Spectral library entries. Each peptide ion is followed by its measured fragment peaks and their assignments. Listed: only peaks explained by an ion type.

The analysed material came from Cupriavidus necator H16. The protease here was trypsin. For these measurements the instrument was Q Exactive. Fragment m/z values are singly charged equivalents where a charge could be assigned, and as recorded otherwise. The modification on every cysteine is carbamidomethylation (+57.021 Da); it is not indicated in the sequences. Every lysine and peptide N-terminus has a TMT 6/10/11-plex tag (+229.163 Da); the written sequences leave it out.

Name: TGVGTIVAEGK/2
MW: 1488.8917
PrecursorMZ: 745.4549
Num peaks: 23
230.171 403 intact tag
303.224 33 a1+
331.219 62 b1+
376.277 71 y1+
388.241 66 b2+
433.299 144 y2+
459.314 64 a3+
487.309 68 b3+
544.331 46 b4+
562.341 62 y3+
617.383 29 a5+
633.378 91 y4+
645.378 85 b5+
730.468 27 a6+
732.446 76 y5+
758.462 77 b6+
845.532 33 y6+
857.531 64 b7+
928.568 40 b8+
1003.599 69 y8+
1057.609 44 b9+
1159.689 39 y10+
1489.897 999 precursor+
Est. probability: 99%

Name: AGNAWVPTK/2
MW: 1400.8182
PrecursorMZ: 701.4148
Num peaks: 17
159.093 43 immonium W
230.172 501 intact tag
273.214 63 a1+
301.209 85 b1+
358.231 122 b2+
376.278 237 y1+
472.274 142 b3+
477.326 39 y2+
515.316 92 a4+
543.312 226 b4+
574.379 671 y3+
673.448 106 y4+
729.391 345 b5+
800.465 65 a6+
828.459 286 b6+
859.528 47 y5+
1401.837 999 precursor+
Est. probability: 99%

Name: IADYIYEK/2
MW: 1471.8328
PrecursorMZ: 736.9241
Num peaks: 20
136.077 77 immonium Y
230.172 999 intact tag
315.261 202 a1+
343.257 237 b1+
350.137 36 ADY internal
376.278 256 y1+
414.293 104 b2+
505.321 122 y2+
529.321 489 b3+
664.389 35 a4+
668.384 199 y3+
692.384 219 b4+
777.474 40 a5+
781.468 79 y4+
805.469 150 b5+
944.532 171 y5+
968.532 65 b6+
1059.558 55 y6+
1097.570 51 b7+
1130.596 128 y7+
Est. probability: 99%

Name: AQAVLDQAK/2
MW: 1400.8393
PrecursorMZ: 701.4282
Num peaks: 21
230.172 386 intact tag
273.214 59 a1+
301.209 110 b1+
376.278 181 y1+
429.269 111 b2+
447.316 61 y2+
472.311 39 a3+
500.306 120 b3+
558.347 34 y3-NH3+
575.375 132 y3+
599.376 111 b4+
690.402 57 y4+
712.458 42 b5+
803.485 83 y5+
827.486 144 b6+
902.555 40 y6+
955.546 39 b7+
973.593 41 y7+
1026.580 35 b8+
1101.651 35 y8+
1401.855 999 precursor+
Est. probability: 99%